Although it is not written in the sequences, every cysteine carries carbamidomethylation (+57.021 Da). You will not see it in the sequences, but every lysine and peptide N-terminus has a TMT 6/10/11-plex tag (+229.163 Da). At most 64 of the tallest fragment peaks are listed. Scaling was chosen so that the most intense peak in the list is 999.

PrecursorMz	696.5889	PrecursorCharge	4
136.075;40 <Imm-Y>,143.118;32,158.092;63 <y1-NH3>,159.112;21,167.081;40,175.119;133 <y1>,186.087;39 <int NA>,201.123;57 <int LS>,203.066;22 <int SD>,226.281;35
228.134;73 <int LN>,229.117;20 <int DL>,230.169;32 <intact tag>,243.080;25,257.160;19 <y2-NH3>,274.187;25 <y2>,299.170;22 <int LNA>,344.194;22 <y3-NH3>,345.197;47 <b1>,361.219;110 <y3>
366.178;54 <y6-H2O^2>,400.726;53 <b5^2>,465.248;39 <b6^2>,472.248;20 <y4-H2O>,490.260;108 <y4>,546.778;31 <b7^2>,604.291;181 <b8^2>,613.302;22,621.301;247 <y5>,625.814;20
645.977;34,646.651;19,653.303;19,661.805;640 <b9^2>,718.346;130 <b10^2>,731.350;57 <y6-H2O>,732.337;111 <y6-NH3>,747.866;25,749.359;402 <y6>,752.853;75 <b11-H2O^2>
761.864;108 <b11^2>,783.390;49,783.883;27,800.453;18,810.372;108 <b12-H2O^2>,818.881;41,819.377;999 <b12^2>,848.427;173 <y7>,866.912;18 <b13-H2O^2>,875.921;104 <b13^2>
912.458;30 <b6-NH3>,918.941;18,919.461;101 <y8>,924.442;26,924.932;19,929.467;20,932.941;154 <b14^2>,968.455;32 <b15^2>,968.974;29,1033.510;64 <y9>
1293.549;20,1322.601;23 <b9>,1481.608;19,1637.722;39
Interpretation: DALRDEYDDLSDLNAVQMESVR (high, 99%)
Chemical formula: C113[13C]4H188N31[15N]O44S; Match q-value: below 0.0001; Organism: Homo sapiens; Neutral mass: 2782.326 Da

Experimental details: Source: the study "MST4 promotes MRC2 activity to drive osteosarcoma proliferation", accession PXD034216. Source organism: Homo sapiens. The sample: strain: SaOS-2; material: osteosarcoma cells; tmt mix: MST4 overexpression and empty vector control, three replicates each. Peptides were produced with trypsin as the protease. Peptides were fragmented with HCD and the spectra were recorded on Orbitrap Fusion.